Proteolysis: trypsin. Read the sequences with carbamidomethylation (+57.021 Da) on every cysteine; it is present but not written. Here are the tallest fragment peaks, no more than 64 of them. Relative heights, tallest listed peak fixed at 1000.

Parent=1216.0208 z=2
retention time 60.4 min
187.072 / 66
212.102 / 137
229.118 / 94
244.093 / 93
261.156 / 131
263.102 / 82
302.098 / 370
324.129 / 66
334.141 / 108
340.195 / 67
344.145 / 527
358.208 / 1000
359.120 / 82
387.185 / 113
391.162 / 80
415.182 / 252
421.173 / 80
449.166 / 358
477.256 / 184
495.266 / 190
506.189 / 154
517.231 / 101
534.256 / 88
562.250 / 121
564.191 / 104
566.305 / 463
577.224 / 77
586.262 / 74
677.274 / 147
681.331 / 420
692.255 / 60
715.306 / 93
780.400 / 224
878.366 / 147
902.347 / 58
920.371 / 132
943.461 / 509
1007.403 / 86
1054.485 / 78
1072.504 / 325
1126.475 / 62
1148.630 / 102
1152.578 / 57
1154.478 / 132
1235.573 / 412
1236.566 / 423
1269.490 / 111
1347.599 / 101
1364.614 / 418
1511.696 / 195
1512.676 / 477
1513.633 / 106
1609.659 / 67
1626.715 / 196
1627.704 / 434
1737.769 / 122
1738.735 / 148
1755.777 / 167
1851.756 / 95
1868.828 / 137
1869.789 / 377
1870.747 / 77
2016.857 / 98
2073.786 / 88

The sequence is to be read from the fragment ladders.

The precursor at m/z 1216.0208 with charge 2+ has a neutral mass of 2430.027 Da.

y ladder, starting at 19.018 for water plus a proton, read from the C-terminus:
y2 261.156: +242.138 = possibly E + L/I, or K + N
y3 358.208: +97.052 = P
y4 495.266: +137.058 = H
y5 566.305: +71.039 = A
y6 681.331: +115.026 = D
y7 780.400: +99.069 = V
y8 943.461: +163.061 = Y
y9 1072.504: +129.043 = E
y10 1235.573: +163.069 = Y
y11 1364.614: +129.041 = E
y12 1511.696: +147.082 = F
y13 1626.715: +115.019 = D
y15 1869.789: +243.074 = possibly D + Q, or E + N
y16 2016.857: +147.068 = F
MH+ minus the last y ion: 414.18 = residues left unassigned

b ions: N-terminus first, starting mass one proton (1.007):
b2 229.118: +228.111 = possibly D + L/I, or E + V, or M + P
b3 344.145: +115.027 = D
b4 415.182: +71.037 = A
b5 562.250: +147.068 = F
b6 677.274: +115.024 = D
b8 920.371: +243.097 = possibly D + Q, or E + N, or G + W

Given the precursor mass, the b ion at 677.274 and the y ion at 1626.715 break bonds that are 128.05 apart: Q

These singly charged ions give only part of the sequence: <gap 228.111>DAFDQDFEYEYVDAHP<gap 242.138>.

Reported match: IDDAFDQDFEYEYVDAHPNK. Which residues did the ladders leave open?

228.111: ID, 228.111 by calculation
242.138: NK, 242.138 by calculation
Whole peptide: calculated 2430.029 Da, measured 2430.027.

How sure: very high
Peak assignments:
| m/z | ion |
|---|---|
| 261.156 | y2 |
| 358.208 | y3 |
| 495.266 | y4 |
| 566.305 | y5 |
| 681.331 | y6 |
| 780.400 | y7 |
| 943.461 | y8 |
| 1072.504 | y9 |
| 1235.573 | y10 |
| 1364.614 | y11 |
| 1511.696 | y12 |
| 1626.715 | y13 |
| 1869.789 | y15 |
| 2016.857 | y16 |
| 229.118 | b2 |
| 344.145 | b3 |
| 415.182 | b4 |
| 562.250 | b5 |
| 677.274 | b6 |
| 920.371 | b8 |
| 340.195 | y3-H2O |
| 477.256 | y4-H2O |
| 1054.485 | y9-H2O |
| 1347.599 | y11-NH3 |
| 902.347 | b8-H2O |
| 387.185 | a4 |
| 534.256 | a5 |
| 187.072 | int(DA) |
| 212.102 | int(PN) |
| 244.093 | int(DQ) |
| 263.102 | int(FD) |
| 302.098 | int(DDA) |
| 324.129 | int(DAH) |
| 334.141 | int(DAF) |
| 359.120 | int(DQD) |
| 391.162 | int(FDQ) |
| 449.166 | int(DDAF) |
| 506.189 | int(FDQD) |
| 1236.566 | y10 M+1 |